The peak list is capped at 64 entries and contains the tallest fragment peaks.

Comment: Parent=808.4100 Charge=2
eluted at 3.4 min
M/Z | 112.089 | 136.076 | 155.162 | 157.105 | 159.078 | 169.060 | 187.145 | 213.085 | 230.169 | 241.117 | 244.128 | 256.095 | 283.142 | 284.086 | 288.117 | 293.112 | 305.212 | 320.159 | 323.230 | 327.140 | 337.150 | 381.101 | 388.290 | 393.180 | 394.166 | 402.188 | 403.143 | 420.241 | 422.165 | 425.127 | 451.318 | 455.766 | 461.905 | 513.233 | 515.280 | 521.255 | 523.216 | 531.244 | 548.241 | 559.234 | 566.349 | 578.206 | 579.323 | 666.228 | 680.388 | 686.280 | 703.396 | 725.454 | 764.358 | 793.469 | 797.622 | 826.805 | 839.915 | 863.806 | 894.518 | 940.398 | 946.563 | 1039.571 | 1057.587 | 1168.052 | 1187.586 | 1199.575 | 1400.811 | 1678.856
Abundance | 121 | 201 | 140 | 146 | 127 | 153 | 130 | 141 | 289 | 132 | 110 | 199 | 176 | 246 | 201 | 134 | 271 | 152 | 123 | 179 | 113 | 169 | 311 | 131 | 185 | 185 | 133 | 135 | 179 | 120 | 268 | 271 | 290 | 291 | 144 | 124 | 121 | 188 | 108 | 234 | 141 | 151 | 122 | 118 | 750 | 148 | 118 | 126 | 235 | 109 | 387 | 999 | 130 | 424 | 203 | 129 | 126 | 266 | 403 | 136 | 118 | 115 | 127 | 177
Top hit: TEGDGVYTLNDK(tmtpro)
Confidence in the match: 99%
Not ruled out: none
Molecular formula: C63[13C]7H111N15[15N]2O26 | Calculated mass: 1614.8062 Da | Explained intensity: 27% | Bond coverage: 8 of 11 | Precursor neutral mass: 1614.805 Da | Order not fixed by the main ion series: T1-G3, G5-V6
Ion assignments:
| m/z | ion |
|---|---|
| 451.318 | y1 |
| 566.349 | y2 |
| 680.388 | y3 |
| 793.469 | y4 |
| 894.518 | y5 |
| 1057.587 | y6 |
| 288.117 | b3 |
| 403.143 | b4 |
| 559.234 | b6 |
| 1039.571 | y6-H2O |
| 213.085 | b2-H2O |
| 320.159 | GVY internal |
| 136.076 | immonium Y |
| 305.212 | intact tag |

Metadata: Derived from Homo sapiens. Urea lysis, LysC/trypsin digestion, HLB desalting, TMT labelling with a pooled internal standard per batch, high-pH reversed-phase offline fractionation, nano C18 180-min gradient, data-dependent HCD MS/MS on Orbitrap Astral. Sample conditions: run type: fraction series; material: spinal cord tissue; extract: high-pH reversed-phase peptide fraction; fraction: 43. The proteins had been digested by trypsin. Setup: Orbitrap Astral, HCD.